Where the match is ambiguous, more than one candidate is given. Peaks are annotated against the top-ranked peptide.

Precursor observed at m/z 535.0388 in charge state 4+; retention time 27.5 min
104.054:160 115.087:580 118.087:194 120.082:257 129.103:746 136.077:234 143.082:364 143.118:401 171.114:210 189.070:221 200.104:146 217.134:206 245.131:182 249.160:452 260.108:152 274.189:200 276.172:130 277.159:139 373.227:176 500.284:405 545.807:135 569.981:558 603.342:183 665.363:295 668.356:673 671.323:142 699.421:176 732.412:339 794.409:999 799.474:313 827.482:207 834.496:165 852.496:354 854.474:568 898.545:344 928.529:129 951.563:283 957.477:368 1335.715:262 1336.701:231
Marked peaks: 274.189 = y2+ | 500.284 = y4+ | 699.421 = y6+ | 827.482 = y8+ | 928.529 = y9+ | 1335.715 = y12+ | 668.356 = y12++ | 732.412 = y13++ | 854.474 = y15++ | 569.981 = y15+++ | 143.082 = b2+ | 200.104 = b3+ | 115.087 = a2+ | 189.070 = int GM | 217.134 = int PF-CO | 245.131 = int PF | 260.108 = int AGM | 276.172 = int FK | 373.227 = int PFK | 104.054 = imm. M | 120.082 = imm. F | 136.077 = imm. Y
Best hit: AAGMVPFKPYFTGAAKPEVR [very high, 99%]
Monoisotopic mass: 2136.1190 Da
Matched intensity: 52%
Bond coverage: 10 of 19
Measured neutral mass: 2136.126 Da
Order not shown by the fragments: M4-V5, P6-F7, P9-F11, G13-A14, A15-K16, P17-E18, V19-R20

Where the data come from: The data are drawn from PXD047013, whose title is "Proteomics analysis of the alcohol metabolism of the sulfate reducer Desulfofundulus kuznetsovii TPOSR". Organism: Desulfofundulus sp. TPOSR. Sample details: strain: TPOSR (DSM 110707); genome: GCF_011393055.1; material: cells; treatment: lactate (20 mM) as electron donor; time: mid-exponential phase. Digest: trypsin. Instrument: Orbitrap Exploris 480, HCD.